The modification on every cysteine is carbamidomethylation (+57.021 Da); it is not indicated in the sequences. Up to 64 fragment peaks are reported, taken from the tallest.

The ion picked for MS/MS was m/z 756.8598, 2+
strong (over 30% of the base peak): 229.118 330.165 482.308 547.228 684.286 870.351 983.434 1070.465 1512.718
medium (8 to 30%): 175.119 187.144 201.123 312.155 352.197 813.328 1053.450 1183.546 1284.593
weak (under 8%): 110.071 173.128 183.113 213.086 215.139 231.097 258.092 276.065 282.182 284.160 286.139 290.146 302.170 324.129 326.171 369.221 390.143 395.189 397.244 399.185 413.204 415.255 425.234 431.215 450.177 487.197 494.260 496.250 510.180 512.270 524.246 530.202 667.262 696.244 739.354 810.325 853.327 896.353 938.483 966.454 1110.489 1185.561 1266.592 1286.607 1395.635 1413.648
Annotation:
175.12  y1
290.15  y2
450.18  y3
547.23  y4
684.29  y5
813.33  y6
870.35  y7
983.43  y8
1070.47  y9
1183.55  y10
1284.59  y11
1413.65  y12
229.12  b2
330.17  b3
530.20  y4-NH3
667.26  y5-NH3
853.33  y7-NH3
1266.59  y11-H2O
1395.64  y12-H2O
312.16  b3-H2O
425.23  b4-H2O
512.27  b5-H2O
201.12  a2
302.17  a3
1512.72  precursor
187.14  internal-TI-CO
213.09  internal-ET-H2O
215.14  internal-TI
231.10  internal-ET
258.09  internal-PC
276.07  internal-CD
324.13  internal-GEH
415.26  internal-TISL
431.22  internal-ETIS
110.07  imm H
ID: VETISLGEHPCDR (near certain)
Intensity explained: 84%; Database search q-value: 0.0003

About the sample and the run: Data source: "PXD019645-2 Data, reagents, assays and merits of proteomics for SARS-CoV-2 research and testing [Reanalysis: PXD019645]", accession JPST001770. Peptides were generated by digestion with trypsin. The spectra were recorded on Orbitrap Fusion Lumos.